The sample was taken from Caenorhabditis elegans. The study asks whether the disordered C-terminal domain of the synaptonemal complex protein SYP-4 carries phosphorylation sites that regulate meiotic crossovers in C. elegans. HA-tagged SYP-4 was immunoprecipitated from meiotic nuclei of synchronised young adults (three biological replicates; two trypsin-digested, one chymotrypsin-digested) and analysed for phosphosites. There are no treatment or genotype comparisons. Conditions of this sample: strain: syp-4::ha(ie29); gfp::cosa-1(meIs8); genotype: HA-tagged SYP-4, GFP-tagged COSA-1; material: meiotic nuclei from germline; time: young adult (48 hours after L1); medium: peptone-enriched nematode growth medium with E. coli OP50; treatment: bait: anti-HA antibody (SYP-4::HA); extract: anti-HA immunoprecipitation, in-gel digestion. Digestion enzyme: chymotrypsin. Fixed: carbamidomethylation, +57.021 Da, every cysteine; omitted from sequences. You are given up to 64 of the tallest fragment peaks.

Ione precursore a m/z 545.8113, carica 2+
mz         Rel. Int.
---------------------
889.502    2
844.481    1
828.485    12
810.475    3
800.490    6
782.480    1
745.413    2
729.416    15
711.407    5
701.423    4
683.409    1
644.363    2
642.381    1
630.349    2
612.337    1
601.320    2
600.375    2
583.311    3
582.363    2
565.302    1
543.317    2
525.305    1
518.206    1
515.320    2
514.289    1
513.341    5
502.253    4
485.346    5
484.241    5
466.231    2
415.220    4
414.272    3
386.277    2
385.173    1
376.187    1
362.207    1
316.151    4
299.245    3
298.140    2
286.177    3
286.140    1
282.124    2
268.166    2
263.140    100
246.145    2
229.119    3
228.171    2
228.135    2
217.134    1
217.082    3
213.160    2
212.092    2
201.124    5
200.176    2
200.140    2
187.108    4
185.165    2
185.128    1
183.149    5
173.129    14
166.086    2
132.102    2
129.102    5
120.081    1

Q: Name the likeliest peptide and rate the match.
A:
* KVSVVSEVPF (prob. 0.99)

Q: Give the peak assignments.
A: 263.140: y2; 729.416: b7; 828.485: b8; 800.490: a8; 513.341: b5; 711.407: b7-H2O; 201.124: int(EV-CO); 485.346: a5; 701.423: a7; 316.151: int(VSE); 187.108: int(VS); 415.220: int(VVSE); 229.119: int(EV); 414.272: b4; 286.177: int(VSV); 810.475: b8-H2O; 217.082: int(SE); 200.176: a2; 298.140: int(VSE-H2O); 386.277: a4; 166.086: y1; 228.171: b2; 268.166: int(VSV-H2O); 582.363: b6-H2O; 600.375: b6; 120.081: F immonium; 362.207: y3

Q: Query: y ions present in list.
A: y1, y2 and y3.